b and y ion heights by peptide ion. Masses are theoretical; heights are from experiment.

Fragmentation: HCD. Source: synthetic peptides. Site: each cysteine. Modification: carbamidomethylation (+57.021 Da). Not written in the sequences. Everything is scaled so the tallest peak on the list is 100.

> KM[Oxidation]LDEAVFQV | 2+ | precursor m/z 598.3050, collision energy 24
#1 m=118.086 i=3 y1+
#2 m=246.145 i=18 y2+
#3 m=276.138 i=35 b2+
#4 m=352.668 i=1 b6++
#5 m=393.213 i=15 y3+
#6 m=402.202 i=7 b7++
#7 m=475.736 i=11 b8++
#8 m=492.282 i=1 y4+
#9 m=504.249 i=1 b4+
#10 m=539.766 i=7 b9++
#11 m=633.291 i=5 b5+
#12 m=704.328 i=16 b6+
#13 m=803.397 i=100 b7+
#14 m=950.465 i=38 b8+
#15 m=1078.524 i=7 b9+

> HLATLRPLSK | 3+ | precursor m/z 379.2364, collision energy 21
#1 m=147.113 i=22 y1+
#2 m=222.644 i=2 y4++
#3 m=234.145 i=9 y2+
#4 m=251.150 i=49 b2+
#5 m=322.187 i=3 b3+
#6 m=346.714 i=15 b6++
#7 m=357.237 i=1 y6++
#8 m=395.240 i=4 b7++
#9 m=407.761 i=7 y7++
#10 m=423.235 i=4 b4+
#11 m=443.279 i=86 y8++
#12 m=444.282 i=14 y4+
#13 m=451.782 i=38 b8++
#14 m=495.298 i=100 b9++
#15 m=499.821 i=74 y9++
#16 m=600.383 i=2 y5+
#17 m=713.467 i=3 y6+
#18 m=814.515 i=4 y7+
#19 m=885.552 i=2 y8+

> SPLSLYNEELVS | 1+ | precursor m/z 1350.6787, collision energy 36
#1 m=185.092 i=29 b2+
#2 m=298.176 i=100 b3+
#3 m=385.208 i=58 b4+
#4 m=498.292 i=25 b5+
#5 m=661.356 i=12 b6+
#6 m=775.398 i=3 b7+
#7 m=904.441 i=9 b8+
#8 m=1033.484 i=4 b9+

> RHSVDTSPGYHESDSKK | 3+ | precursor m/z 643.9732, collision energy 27
#1 m=147.113 i=37 y1+
#2 m=362.240 i=45 y3+
#3 m=415.704 i=43 y7++
#4 m=564.299 i=18 y5+
#5 m=574.273 i=80 y10++
#6 m=595.295 i=65 b5+
#7 m=619.289 i=39 b11++
#8 m=668.312 i=51 y12++
#9 m=683.810 i=39 b12++
#10 m=693.341 i=20 y6+
#11 m=783.374 i=67 b7+
#12 m=784.840 i=100 b14++
#13 m=828.356 i=20 b15++
#14 m=830.400 i=29 y7+
#15 m=892.403 i=98 b16++
#16 m=937.449 i=20 b9+
#17 m=1100.512 i=41 b10+
#18 m=1147.538 i=31 y10+

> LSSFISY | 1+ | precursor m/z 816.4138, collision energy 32
#1 m=182.081 i=10 y1+
#2 m=201.123 i=62 b2+
#3 m=269.113 i=37 y2+
#4 m=288.155 i=36 b3+
#5 m=382.197 i=6 y3+
#6 m=435.224 i=100 b4+
#7 m=548.308 i=14 b5+

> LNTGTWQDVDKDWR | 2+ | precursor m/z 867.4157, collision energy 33
#1 m=175.119 i=68 y1+
#2 m=228.134 i=36 b2+
#3 m=329.182 i=9 b3+
#4 m=361.198 i=100 y2+
#5 m=386.203 i=4 b4+
#6 m=467.225 i=9 y7++
#7 m=476.225 i=26 y3+
#8 m=487.251 i=6 b5+
#9 m=531.254 i=6 y8++
#10 m=604.320 i=52 y4+
#11 m=624.294 i=13 y9++
#12 m=673.330 i=5 b6+
#13 m=674.818 i=10 y10++
#14 m=703.328 i=16 y11++
#15 m=719.347 i=36 y5+
#16 m=753.852 i=49 y12++
#17 m=810.874 i=20 y13++
#18 m=818.416 i=38 y6+
#19 m=916.416 i=6 b8+
#20 m=933.442 i=59 y7+
#21 m=1061.501 i=51 y8+
#22 m=1247.580 i=49 y9+
#23 m=1348.628 i=14 y10+
#24 m=1373.633 i=13 b12+
#25 m=1405.650 i=19 y11+
#26 m=1506.697 i=12 y12+

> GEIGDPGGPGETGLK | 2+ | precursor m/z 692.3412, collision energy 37
#1 m=147.113 i=4 y1+
#2 m=187.071 i=24 b2+
#3 m=300.155 i=5 b3+
#4 m=317.218 i=5 y3+
#5 m=357.177 i=2 b4+
#6 m=418.266 i=15 y4+
#7 m=456.743 i=23 y10++
#8 m=547.309 i=2 y5+
#9 m=604.330 i=3 y6+
#10 m=701.383 i=22 y7+
#11 m=758.404 i=21 y8+
#12 m=815.426 i=24 y9+
#13 m=912.479 i=100 y10+
#14 m=1027.505 i=3 y11+
#15 m=1084.527 i=11 y12+

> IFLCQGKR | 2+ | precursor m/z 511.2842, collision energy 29
#1 m=175.119 i=24 y1+
#2 m=261.160 i=43 b2+
#3 m=324.666 i=7 y5++
#4 m=360.235 i=8 y3+
#5 m=374.244 i=4 b3+
#6 m=381.208 i=28 y6++
#7 m=454.742 i=56 y7++
#8 m=488.294 i=15 y4+
#9 m=648.325 i=55 y5+
#10 m=761.409 i=100 y6+
#11 m=908.477 i=31 y7+

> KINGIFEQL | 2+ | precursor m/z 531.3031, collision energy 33
#1 m=132.102 i=63 y1+
#2 m=260.160 i=22 y2+
#3 m=356.229 i=8 b3+
#4 m=413.251 i=8 b4+
#5 m=526.335 i=100 b5+
#6 m=673.403 i=76 b6+
#7 m=802.446 i=57 b7+
#8 m=930.504 i=32 b8+

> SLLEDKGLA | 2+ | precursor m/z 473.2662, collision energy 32
#1 m=201.123 i=100 b2+
#2 m=203.139 i=3 y2+
#3 m=314.207 i=7 b3+
#4 m=373.208 i=5 y7++
#5 m=388.255 i=28 y4+
#6 m=503.282 i=48 y5+
#7 m=632.325 i=67 y6+
#8 m=743.393 i=12 b7+
#9 m=745.409 i=96 y7+
#10 m=856.477 i=4 b8+

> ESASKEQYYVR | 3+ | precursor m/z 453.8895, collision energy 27
#1 m=175.119 i=18 y1+
#2 m=217.082 i=4 b2+
#3 m=219.129 i=5 y3++
#4 m=274.187 i=39 y2+
#5 m=300.661 i=4 y4++
#6 m=437.251 i=100 y3+
#7 m=493.259 i=35 y7++
#8 m=536.775 i=87 y8++
#9 m=572.293 i=57 y9++
#10 m=600.314 i=62 y4+
#11 m=615.809 i=25 y10++
#12 m=728.373 i=16 y5+
#13 m=857.415 i=32 y6+
#14 m=985.510 i=3 y7+

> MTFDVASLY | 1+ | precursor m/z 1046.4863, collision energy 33
#1 m=182.081 i=3 y1+
#2 m=233.095 i=42 b2+
#3 m=295.165 i=10 y2+
#4 m=380.164 i=8 b3+
#5 m=495.191 i=100 b4+
#6 m=594.259 i=18 b5+
#7 m=665.296 i=13 b6+
#8 m=752.328 i=6 b7+
#9 m=865.412 i=3 b8+

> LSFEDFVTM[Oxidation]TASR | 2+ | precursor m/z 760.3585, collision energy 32
#1 m=175.119 i=10 y1+
#2 m=201.123 i=24 b2+
#3 m=262.151 i=15 y2+
#4 m=333.188 i=14 y3+
#5 m=341.663 i=1 y6++
#6 m=348.192 i=7 b3+
#7 m=434.236 i=24 y4+
#8 m=477.234 i=8 b4+
#9 m=581.271 i=22 y5+
#10 m=592.261 i=10 b5+
#11 m=660.300 i=1 y11++
#12 m=682.319 i=100 y6+
#13 m=739.330 i=4 b6+
#14 m=781.387 i=57 y7+
#15 m=838.398 i=1 b7+
#16 m=928.456 i=36 y8+
#17 m=1043.483 i=53 y9+
#18 m=1172.525 i=30 y10+
#19 m=1319.594 i=9 y11+
#20 m=1406.626 i=7 y12+